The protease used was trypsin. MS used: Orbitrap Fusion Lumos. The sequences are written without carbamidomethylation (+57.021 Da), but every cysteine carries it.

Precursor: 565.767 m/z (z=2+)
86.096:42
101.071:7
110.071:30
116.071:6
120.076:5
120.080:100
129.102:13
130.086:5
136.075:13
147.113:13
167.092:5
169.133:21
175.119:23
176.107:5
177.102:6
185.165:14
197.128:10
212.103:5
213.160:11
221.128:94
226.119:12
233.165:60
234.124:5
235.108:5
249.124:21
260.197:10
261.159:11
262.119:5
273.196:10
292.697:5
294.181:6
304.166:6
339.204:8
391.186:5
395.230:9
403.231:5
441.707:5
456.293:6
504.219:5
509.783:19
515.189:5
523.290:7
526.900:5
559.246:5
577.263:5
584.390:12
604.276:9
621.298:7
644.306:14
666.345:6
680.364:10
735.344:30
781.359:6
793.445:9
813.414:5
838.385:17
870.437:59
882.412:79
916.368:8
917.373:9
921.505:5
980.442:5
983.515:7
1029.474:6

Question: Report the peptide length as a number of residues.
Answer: Residues: 8.

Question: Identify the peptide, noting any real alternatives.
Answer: TFFNW[Dioxidation]LDR
Estimated confidence: good, 90%
Runners-up: none in contention

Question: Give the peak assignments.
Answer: imm F 120.080, a2 221.128, y6 882.412, imm L/I 86.096, y5 735.344, y1 175.119, b2 249.124, y4-NH3 604.276, y4 621.298, y7 1029.474, y6++ 441.707, int. FN 262.119, y3 403.231, int. FN-CO 234.124

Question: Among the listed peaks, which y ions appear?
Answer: y1, y3, y4, y5, y6 and y7.

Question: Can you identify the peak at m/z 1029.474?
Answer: The signal at m/z 1029.474 corresponds to y7, namely the last 7 residues (FFNWLDR), charge 1+.

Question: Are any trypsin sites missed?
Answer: No missed sites.